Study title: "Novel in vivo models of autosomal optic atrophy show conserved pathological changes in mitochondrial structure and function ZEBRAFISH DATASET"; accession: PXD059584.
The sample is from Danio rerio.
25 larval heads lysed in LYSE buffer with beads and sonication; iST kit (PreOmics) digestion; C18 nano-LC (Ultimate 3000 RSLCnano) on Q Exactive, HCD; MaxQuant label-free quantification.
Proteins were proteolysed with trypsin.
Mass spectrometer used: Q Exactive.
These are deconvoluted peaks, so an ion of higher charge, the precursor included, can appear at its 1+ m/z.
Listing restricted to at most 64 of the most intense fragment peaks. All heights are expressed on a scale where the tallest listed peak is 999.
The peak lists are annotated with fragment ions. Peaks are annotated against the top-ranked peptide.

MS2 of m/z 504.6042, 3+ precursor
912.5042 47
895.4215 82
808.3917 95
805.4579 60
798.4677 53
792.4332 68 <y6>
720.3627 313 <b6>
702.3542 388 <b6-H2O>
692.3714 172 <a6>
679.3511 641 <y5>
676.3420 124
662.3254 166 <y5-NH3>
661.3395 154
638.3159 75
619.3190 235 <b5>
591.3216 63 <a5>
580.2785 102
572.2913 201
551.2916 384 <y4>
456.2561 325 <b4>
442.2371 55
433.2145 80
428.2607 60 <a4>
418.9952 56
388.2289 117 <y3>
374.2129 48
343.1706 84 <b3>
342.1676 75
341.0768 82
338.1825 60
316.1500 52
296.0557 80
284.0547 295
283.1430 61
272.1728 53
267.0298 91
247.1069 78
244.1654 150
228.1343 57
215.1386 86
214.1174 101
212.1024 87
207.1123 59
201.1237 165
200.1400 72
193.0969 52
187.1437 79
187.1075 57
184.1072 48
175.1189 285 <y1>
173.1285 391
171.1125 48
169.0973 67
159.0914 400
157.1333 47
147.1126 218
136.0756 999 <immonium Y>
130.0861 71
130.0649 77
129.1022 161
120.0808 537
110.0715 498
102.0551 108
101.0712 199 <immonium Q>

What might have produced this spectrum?
RDAIYTIQYNVR
Probability: 0.99

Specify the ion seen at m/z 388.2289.
Ion: y3. m/z: 388.2289. Corresponds to the last 3 residues (NVR), charge 1+.

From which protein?
Myosin, heavy polypeptide 1.2, skeletal muscle (myhz1.2, A0A8M9QEC8), residues 810 to 821 (shared; other genes: 1).

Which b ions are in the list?
b3, b4, b5 and b6.